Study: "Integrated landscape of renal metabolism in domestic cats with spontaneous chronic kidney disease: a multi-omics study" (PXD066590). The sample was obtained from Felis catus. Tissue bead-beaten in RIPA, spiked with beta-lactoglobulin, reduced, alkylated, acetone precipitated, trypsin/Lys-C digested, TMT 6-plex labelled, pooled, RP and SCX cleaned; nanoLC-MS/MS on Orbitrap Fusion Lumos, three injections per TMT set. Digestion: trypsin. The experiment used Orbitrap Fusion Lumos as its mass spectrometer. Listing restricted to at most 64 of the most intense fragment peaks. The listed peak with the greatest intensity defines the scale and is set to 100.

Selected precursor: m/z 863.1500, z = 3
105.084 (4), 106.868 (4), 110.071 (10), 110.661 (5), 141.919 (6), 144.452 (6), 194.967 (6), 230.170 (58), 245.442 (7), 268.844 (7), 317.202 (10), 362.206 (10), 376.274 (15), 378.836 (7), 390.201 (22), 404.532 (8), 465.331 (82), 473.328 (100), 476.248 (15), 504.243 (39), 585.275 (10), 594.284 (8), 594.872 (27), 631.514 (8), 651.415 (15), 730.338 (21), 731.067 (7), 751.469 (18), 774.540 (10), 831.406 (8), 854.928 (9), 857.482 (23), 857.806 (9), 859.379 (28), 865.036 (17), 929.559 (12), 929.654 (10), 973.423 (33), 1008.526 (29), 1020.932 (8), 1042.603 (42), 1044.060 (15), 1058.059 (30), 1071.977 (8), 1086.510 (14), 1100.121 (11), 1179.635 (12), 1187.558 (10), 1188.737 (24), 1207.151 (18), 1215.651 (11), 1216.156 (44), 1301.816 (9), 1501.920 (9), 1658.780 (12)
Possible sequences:
- [TMT6plex]-C[Carbamidomethyl]NPEEGGITVLGSDK[TMT6plex]VPK[TMT6plex] | 0.99
Modified residues: a TMT 6/10/11-plex tag on the N-terminus, carbamidomethylation on C1, a TMT 6/10/11-plex tag on K15 and a TMT 6/10/11-plex tag on K18
Formula: C104[13C]12H194N25[15N]3O35S
Theoretical neutral mass: 2586.4296 Da
Precursor error: -0.5 ppm
Matched intensity: 72%
Bonds covered: 13 of 17
Protein match: Kynurenine 3-monooxygenase (KMO, A0ABI7WF44)
Position in protein: 139-156
Protein's organism: Felis catus
Precursor neutral mass: 2586.428 Da
Peak annotations: 376.274 y1, 473.328 y2, 929.654 y4, 465.331 y4(2+), 1188.737 y7, 594.872 y7(2+), 1301.816 y8, 651.415 y8(2+), 1501.920 y10, 751.469 y10(2+), 865.036 y13(2+), 929.559 y14(2+), 1042.603 y16(2+), 390.201 b1, 504.243 b2, 730.338 b4, 859.379 b5, 973.423 b7, 1086.510 b8, 1187.558 b9, 1658.780 b14, 1008.526 b15(2+), 1058.059 b16(2+), 362.206 a1, 476.248 a2, 857.482 prec-17(3+), 230.170 intact tag